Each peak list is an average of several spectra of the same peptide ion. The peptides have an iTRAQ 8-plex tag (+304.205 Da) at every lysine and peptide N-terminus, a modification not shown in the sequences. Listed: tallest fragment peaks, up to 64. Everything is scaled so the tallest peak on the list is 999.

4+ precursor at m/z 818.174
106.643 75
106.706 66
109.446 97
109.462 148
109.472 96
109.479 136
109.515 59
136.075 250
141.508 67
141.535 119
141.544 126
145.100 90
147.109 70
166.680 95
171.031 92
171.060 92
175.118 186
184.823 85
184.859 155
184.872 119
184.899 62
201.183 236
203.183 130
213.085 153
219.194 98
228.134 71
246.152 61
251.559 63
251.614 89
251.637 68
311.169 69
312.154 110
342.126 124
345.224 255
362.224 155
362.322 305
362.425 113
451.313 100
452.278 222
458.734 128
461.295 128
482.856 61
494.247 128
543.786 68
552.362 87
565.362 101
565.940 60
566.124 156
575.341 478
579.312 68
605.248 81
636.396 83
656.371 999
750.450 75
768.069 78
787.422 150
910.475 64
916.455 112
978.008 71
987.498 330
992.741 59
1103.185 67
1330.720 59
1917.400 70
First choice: GVNPDEAVAYGAAVQGGILSGEGGDETK [good]
Modifications: only the fixed ones
Chemical formula: C126[13C]14H225N37[15N]2O50
Order not fixed by the main ion series: P4-D5, V8-E22, G23-E26
Assignments:
m/z 575.341: b3
m/z 987.498: b7
m/z 136.075: imm. Y
m/z 362.224: b1
m/z 787.422: b5
m/z 461.295: b2
m/z 342.126: int PDE
m/z 916.455: b6
m/z 451.313: y1
m/z 552.362: y2
m/z 228.134: int GGI
m/z 311.169: int VNP
m/z 910.475: y6

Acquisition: The biological source of the sample is Arabidopsis thaliana. Precursors were fragmented using HCD.